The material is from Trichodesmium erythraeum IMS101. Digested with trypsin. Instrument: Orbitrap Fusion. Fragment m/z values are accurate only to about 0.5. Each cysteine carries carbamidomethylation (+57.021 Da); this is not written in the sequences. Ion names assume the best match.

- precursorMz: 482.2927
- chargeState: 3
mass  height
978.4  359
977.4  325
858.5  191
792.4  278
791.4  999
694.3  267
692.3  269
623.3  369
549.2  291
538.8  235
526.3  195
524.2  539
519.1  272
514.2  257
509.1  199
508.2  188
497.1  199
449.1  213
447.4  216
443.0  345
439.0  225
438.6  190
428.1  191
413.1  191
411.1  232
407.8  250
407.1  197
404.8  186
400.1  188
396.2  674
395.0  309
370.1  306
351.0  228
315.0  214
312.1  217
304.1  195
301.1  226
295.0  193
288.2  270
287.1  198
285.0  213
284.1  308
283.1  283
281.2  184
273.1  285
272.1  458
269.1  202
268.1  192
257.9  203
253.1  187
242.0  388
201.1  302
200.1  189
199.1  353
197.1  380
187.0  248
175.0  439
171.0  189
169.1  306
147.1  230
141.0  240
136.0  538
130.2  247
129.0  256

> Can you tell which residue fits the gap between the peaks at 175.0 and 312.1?
Spacing 137.1 -> histidine (H), residue mass 137.1.

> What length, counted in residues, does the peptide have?
The peptide is 13 residues long.

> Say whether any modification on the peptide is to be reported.
Negative.

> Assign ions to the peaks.
175.0,y1 +R
312.1,y2 +H
524.2,y4 +VL
623.3,y5 +V
694.3,y6 +A
791.4,y7 +P
396.2,y7(2+)
977.4,y9 +GE
242.0,b2 +IQ
295.0,y2-NH3
407.1,y3-H2O
508.2,b5-NH3
792.4,y7 isotope

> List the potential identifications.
{"IQIIGEPAVVLHR": "confident"}

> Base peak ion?
Ion: y7. m/z: 791.4. Corresponds to the last 7 residues (PAVVLHR), charge 1+.

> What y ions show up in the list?
y1, y2, y4, y5, y6, y7 and y9.